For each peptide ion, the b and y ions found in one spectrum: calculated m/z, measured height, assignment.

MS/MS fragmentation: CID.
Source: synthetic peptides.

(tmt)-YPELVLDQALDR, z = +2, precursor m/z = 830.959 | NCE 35
393.234   50 [b1], 415.722   2 [y7 2+], 474.267   8 [y4], 490.286   3 [b2], 586.320   8 [y10 2+], 602.326   69 [y5]
619.329   18 [b3], 634.846   5 [y11 2+], 717.353   11 [y6], 732.413   19 [b4], 929.505   9 [y8], 944.565   10 [b6]
1042.589   17 [y9], 1059.592   73 [b7], 1171.632   6 [y10], 1187.651   5 [b8], 1258.688   7 [b9], 1268.684   100 [y11]
1371.772   2 [b10], 1486.799   29 [b11]

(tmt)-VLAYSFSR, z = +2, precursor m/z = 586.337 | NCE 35
175.119   10 [y1], 262.151   3 [y2], 329.239   55 [b1], 330.161   9 [y5 2+], 409.219   4 [y3], 442.323   32 [b2]
496.251   12 [y4], 513.360   40 [b3], 659.315   21 [y5], 676.423   35 [b4], 730.352   40 [y6], 763.455   45 [b5]
843.436   100 [y7], 910.524   19 [b6], 997.556   32 [b7]

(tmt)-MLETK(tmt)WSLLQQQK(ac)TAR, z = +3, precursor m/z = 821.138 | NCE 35
246.156   1 [y2], 347.204   5 [y3], 361.211   21 [b1], 451.246   1 [y7 2+], 474.295   18 [b2], 507.788   2 [y8 2+]
517.309   27 [y4], 531.325   54 [b5 2+], 564.330   1 [y9 2+], 603.337   42 [b3], 624.365   44 [b6 2+], 645.368   28 [y5]
667.881   91 [b7 2+], 700.886   5 [y11 2+], 704.385   11 [b4], 724.423   93 [b8 2+], 773.426   43 [y6], 780.965   100 [b9 2+]
844.994   71 [b10 2+], 879.515   18 [y12 2+], 901.485   65 [y7], 909.023   45 [b11 2+], 930.039   77 [y13 2+], 973.053   25 [b12 2+]
994.560   36 [y14 2+], 1014.569   53 [y8], 1051.102   68 [y15 2+], 1058.105   30 [b13 2+], 1061.643   8 [b5], 1108.629   18 [b14 2+]
1127.653   32 [y9], 1144.148   41 [b15 2+], 1214.685   38 [y10], 1247.722   3 [b6], 1334.754   3 [b7], 1400.765   20 [y11]
1447.838   3 [b8], 1560.922   5 [b9], 1688.981   2 [b10], 1945.098   2 [b12]

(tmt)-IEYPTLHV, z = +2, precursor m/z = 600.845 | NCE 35
255.145   22 [y2], 343.254   4 [b1], 368.229   3 [y3], 469.277   3 [y4], 472.297   8 [b2], 542.305   100 [b7 2+]
566.330   6 [y5], 635.360   11 [b3], 729.393   5 [y6], 732.413   1 [b4], 833.461   16 [b5], 858.436   3 [y7]
946.545   85 [b6]

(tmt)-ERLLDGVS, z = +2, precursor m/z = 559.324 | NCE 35
359.213   3 [b1], 371.245   5 [b4 2+], 377.167   1 [y4], 380.222   5 [y7 2+], 428.758   100 [b5 2+], 457.269   24 [b6 2+]
506.803   31 [b7 2+], 515.314   11 [b2], 741.482   3 [b4], 759.436   3 [y7], 856.509   1 [b5], 913.530   3 [b6]
1012.599   1 [b7]